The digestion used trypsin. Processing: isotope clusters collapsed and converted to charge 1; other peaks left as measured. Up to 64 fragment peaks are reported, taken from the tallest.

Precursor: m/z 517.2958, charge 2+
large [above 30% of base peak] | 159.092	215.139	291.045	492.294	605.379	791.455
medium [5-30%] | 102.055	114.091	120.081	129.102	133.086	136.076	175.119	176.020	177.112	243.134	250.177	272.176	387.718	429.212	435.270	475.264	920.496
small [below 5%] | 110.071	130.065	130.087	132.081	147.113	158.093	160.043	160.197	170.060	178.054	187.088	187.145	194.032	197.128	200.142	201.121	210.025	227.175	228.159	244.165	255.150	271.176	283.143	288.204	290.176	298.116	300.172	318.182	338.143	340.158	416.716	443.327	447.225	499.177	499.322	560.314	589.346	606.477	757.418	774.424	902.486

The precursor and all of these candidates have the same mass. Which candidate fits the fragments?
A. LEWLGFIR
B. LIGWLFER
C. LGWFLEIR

LEWLGFIR, choice A. Ion types: b and y; matched: 9 for A, 3 for B and 3 for C.

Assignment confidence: very high, 99%
Identified fragments: y6 at 791.46 | y4 at 492.29 | W immonium at 159.09 | y5 at 605.38 | a2 at 215.14 | y7 at 920.50 | b2 at 243.13 | y1 at 175.12 | int. WL-CO at 272.18 | F immonium at 120.08 | y6-NH3²⁺ at 387.72 | E immonium at 102.06 | y3 at 435.27 | y4-NH3 at 475.26 | b3 at 429.21 | y2-NH3 at 271.18 | y2 at 288.20 | y6-NH3 at 774.42 | y7-H2O at 902.49 | int. WL at 300.17 | int. LGF at 318.18 | y1-NH3 at 158.09